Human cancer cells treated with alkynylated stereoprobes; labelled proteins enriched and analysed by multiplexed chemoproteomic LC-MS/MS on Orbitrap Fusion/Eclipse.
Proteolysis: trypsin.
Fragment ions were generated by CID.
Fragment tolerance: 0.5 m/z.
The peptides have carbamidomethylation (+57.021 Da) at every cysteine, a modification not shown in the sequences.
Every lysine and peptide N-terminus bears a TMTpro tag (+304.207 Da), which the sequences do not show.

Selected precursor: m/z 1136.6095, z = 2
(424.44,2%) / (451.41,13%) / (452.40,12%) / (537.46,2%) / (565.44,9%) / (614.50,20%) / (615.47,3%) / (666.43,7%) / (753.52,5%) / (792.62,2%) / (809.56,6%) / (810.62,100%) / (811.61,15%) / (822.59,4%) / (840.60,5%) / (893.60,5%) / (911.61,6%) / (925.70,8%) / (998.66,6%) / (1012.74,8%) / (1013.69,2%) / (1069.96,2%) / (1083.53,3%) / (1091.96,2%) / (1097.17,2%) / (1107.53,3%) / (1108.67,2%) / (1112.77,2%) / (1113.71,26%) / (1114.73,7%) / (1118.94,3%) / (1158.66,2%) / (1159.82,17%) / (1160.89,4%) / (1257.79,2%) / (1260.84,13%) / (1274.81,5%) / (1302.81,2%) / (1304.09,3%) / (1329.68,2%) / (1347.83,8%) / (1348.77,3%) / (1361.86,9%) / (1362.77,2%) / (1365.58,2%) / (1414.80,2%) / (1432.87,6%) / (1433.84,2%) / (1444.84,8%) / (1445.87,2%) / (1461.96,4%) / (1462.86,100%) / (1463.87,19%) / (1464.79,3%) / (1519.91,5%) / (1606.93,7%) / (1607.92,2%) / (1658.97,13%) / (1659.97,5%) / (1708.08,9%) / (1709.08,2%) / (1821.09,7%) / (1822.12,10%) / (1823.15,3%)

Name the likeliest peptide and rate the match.
FITSSASDFSDPVYK, 0.99

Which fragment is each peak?
424.44 a1
451.41 y1
452.40 b1
537.46 a2
565.44 b2
614.50 y2
615.47 y2 iso1
666.43 b3
753.52 b4
792.62 y4-H2O
810.62 y4
811.61 y4 iso1
822.59 b5-H2O
840.60 b5
893.60 b6-H2O
911.61 b6
925.70 y5
998.66 b7
1012.74 y6
1013.69 y6 iso1
1113.71 b8
1114.73 b8 iso1
1159.82 y7
1160.89 y7 iso1
1257.79 y8-NH3
1260.84 b9
1274.81 y8
1329.68 b10-H2O
1347.83 b10
1348.77 b10 iso1
1361.86 y9
1362.77 y9 iso1
1432.87 y10
1433.84 y10 iso1
1444.84 b11-H2O
1445.87 b11-H2O iso1
1462.86 b11
1463.87 b11 iso1
1519.91 y11
1606.93 y12
1607.92 y12 iso1
1658.97 b13
1659.97 b13 iso1
1708.08 y13
1709.08 y13 iso1
1821.09 y14
1822.12 b14
1823.15 b14 iso1

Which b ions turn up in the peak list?
b1, b2, b3, b4, b5, b6, b7, b8, b9, b10, b11, b13 and b14.

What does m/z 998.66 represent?
m/z 998.66: b7, the first 7 residues (FITSSAS), charge 1+.

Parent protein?
3'-5' exoribonuclease 1 (ERI1, Q8IV48), residues 53 to 67.